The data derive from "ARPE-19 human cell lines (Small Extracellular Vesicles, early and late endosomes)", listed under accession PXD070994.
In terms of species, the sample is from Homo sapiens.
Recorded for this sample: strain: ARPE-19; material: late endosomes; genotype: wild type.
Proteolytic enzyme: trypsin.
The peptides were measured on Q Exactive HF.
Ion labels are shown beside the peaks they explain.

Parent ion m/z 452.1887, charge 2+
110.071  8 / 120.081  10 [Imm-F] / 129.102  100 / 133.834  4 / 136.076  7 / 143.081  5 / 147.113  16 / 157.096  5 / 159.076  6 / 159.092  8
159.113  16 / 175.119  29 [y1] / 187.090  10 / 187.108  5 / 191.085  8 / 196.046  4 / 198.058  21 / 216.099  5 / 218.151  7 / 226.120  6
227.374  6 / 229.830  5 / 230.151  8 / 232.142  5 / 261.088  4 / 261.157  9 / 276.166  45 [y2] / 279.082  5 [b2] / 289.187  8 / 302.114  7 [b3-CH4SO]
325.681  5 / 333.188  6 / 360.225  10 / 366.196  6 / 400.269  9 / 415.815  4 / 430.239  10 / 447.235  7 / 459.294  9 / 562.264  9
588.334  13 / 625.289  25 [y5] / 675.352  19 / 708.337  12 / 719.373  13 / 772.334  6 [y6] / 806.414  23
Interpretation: MM[Oxidation]SFDTR
Confidence: medium
Next best: M[Oxidation]MSFDTR (very low)
Protein match: Guanine nucleotide-binding protein subunit alpha-13 (GNA13, Q14344) | Location: 122-128